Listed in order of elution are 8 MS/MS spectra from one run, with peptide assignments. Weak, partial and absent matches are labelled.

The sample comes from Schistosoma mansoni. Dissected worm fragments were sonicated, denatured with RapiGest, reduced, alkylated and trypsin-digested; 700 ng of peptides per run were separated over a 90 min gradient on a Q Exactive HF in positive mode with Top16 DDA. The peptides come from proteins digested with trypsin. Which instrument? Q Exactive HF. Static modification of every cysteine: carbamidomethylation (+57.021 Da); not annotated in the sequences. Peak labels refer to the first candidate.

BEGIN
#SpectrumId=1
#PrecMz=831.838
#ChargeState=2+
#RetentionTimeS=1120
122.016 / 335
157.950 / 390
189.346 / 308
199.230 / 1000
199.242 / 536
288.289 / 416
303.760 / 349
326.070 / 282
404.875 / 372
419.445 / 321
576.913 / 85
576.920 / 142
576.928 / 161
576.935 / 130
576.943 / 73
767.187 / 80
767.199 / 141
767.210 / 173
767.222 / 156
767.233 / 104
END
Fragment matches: none
Assignment: no peptide assigned
Observed mass: 1661.661 Da

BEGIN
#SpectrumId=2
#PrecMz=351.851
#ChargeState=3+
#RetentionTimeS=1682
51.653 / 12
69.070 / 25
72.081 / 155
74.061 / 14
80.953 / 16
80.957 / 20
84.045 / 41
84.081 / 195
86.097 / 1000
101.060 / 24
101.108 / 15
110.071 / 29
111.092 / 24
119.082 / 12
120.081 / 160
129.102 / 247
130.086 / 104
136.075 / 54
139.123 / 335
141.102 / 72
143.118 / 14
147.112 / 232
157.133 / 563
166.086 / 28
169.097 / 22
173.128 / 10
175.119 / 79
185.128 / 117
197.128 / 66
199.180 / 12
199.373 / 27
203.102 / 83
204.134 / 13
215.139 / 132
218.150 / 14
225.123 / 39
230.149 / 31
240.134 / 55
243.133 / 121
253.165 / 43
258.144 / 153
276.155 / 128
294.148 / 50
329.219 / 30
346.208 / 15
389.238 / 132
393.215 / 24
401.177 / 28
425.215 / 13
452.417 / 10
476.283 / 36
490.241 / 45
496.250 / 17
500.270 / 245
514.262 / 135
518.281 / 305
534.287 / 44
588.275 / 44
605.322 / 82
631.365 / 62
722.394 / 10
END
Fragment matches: y1 147.112, y1++ 74.061, y2 294.148, y3 393.215, b4 514.262, y1-H2O 129.102, y1-NH3 130.086, y2-CH4SO 230.149, y3-CH4SO 329.219, y4-CH4SO 476.283, b2-NH3 253.165, b4-H2O 496.250, internal-RED 401.177, V immonium 72.081, E-H2O immonium 84.045, K-NH3 immonium 84.081, L/I immonium 86.097, K immonium 101.108, F immonium 120.081
Assignment: IREDFVM[Oxidation]K (confidence 0.60)
Observed mass: 1052.531 Da

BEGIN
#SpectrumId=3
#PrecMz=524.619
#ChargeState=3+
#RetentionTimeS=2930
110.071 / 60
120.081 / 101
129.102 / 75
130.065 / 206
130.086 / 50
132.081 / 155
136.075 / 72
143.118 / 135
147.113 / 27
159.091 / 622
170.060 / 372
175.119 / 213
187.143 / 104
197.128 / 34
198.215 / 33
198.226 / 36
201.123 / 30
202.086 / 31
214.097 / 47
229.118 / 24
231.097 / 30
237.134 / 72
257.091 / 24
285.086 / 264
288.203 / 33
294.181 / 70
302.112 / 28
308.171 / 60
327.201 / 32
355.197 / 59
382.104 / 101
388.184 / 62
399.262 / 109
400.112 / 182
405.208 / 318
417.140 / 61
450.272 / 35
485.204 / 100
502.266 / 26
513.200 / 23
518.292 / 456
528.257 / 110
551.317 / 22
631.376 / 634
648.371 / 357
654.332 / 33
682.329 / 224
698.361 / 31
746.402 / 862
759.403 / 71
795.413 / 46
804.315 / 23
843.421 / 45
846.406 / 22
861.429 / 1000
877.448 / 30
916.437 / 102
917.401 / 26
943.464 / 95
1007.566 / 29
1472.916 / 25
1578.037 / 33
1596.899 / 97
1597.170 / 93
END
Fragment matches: none
Assignment: no reliable match
Observed mass: 1570.835 Da
Several fragments fit a peptide of similar m/z: WDDLITER, charge 2, m/z 524.26; its peaks: y1 175.119, b2 302.112, y3 405.208, b3 417.140, y4 518.292, y5 631.376, y6 746.402, y7 861.429

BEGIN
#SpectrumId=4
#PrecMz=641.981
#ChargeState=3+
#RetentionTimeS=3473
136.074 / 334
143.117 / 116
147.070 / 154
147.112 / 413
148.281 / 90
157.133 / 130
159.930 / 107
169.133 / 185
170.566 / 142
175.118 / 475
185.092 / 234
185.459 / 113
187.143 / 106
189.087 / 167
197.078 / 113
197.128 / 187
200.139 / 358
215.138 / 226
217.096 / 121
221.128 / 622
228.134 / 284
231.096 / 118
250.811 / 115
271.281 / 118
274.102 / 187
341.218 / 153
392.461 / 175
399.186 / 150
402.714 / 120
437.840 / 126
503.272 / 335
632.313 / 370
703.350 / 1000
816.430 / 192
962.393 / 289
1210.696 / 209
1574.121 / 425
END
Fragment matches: none
Assignment: unknown
Observed mass: 1922.921 Da

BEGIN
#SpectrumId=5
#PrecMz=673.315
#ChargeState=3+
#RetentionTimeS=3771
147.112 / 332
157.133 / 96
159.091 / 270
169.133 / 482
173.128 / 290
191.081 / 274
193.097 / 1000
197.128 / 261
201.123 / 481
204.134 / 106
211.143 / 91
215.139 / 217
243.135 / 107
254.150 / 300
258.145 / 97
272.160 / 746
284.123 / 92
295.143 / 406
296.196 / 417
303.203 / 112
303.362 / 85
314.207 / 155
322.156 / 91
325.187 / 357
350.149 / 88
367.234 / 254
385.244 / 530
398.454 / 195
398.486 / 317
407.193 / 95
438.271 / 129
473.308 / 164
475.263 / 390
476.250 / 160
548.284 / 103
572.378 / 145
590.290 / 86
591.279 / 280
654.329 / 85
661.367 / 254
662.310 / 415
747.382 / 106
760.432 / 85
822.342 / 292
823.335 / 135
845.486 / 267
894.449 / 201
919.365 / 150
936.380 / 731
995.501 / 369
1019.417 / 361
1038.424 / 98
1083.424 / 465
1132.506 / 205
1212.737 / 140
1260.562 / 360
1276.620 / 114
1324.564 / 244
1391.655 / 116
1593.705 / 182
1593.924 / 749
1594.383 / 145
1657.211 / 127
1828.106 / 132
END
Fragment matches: none
Assignment: none found
Observed mass: 2016.923 Da
Several fragments fit a peptide of similar m/z: ISLALPVGAIM[Oxidation]NCADNSGAK, charge 3, m/z 673.34; its peaks: y1 147.112, b2 201.123, b3 314.207, b4 385.244, y5 476.250, y7 662.310, y8 822.342, y9 936.380, y10 1083.424, y13 1324.564

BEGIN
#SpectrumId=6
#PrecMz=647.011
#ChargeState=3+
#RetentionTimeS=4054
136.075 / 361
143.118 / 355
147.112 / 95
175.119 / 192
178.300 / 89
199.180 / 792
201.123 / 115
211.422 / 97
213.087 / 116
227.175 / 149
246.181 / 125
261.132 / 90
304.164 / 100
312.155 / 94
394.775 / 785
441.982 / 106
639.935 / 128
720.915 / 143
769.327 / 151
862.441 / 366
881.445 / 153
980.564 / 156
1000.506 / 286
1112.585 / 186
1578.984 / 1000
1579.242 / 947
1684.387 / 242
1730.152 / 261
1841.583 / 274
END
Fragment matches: none
Assignment: unassigned
Observed mass: 1938.011 Da

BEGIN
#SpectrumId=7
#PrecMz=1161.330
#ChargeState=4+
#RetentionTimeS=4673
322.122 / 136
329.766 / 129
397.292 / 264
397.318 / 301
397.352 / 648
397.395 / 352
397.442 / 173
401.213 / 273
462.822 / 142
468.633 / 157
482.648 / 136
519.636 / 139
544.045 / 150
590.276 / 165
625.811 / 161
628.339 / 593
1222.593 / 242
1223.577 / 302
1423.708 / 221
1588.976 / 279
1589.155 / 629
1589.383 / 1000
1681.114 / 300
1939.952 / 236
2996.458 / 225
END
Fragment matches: none
Assignment: unassigned
Observed mass: 4641.291 Da

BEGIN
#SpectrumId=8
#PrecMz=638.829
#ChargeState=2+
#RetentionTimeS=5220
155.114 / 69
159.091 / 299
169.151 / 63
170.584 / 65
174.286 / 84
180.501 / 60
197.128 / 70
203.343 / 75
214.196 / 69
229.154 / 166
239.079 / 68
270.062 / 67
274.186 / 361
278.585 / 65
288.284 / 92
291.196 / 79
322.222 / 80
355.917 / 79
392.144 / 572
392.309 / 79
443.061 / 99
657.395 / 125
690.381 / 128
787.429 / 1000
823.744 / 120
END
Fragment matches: none
Assignment: unidentified
Observed mass: 1275.643 Da